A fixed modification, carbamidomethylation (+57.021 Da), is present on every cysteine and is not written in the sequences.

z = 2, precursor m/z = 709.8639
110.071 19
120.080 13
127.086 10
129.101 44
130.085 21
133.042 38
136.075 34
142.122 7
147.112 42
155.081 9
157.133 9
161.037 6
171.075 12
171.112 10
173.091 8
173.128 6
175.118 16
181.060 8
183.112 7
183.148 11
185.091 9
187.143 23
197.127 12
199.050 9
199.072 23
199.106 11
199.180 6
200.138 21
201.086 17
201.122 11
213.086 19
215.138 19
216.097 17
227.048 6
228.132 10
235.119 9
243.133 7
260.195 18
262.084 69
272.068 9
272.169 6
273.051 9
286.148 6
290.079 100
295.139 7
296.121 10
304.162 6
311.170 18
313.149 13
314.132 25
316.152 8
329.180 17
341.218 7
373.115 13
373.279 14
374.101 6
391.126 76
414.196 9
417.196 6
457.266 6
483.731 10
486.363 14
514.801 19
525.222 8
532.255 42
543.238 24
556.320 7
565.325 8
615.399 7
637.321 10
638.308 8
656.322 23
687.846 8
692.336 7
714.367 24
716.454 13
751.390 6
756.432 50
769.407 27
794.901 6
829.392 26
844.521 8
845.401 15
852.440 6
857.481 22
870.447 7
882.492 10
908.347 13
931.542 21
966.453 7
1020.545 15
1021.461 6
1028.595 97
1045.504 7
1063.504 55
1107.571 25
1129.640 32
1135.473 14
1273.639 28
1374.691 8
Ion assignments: y(1)-H2O+ at 129.101 | y(1)-NH3+ at 130.085 | a(1)+ at 133.042 | y(1)+ at 147.112 | y(2)+ at 260.195 | a(2)+ at 262.084 | b(2)-H2O+ at 272.068 | b(2)+ at 290.079 | internal PSQ-H2O at 295.139 | internal PSQ at 313.149 | b(3)-H2O+ at 373.115 | y(3)+ at 373.279 | b(3)+ at 391.126 | internal TPSQ at 414.196 | y(8)-H2O++ at 457.266 | y(4)+ at 486.363 | y(9)++ at 514.801 | internal PSQTE at 543.238 | y(10)-H2O++ at 556.320 | y(10)++ at 565.325 | y(5)+ at 615.399 | internal PSQTEI at 656.322 | y(6)+ at 716.454 | y(8)+ at 931.542 | y(9)+ at 1028.595 | y(10)+ at 1129.640
Putative IDs:
#1 CETPSQTEILIK (very strong, 99%)
Modified residues: only the fixed ones
Chemical formula: C60H103N15O22S
Matched intensity: 42%
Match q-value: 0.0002
Measured neutral mass: 1417.713 Da

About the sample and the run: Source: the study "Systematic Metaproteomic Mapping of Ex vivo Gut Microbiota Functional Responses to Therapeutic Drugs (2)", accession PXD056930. Sample details: organism: human gut metagenome; material: feces (ex vivo cultured gut microbiota). Enzymatic digestion was performed using trypsin. Mass spectrometer: Orbitrap Exploris 480. Fragmentation method: HCD.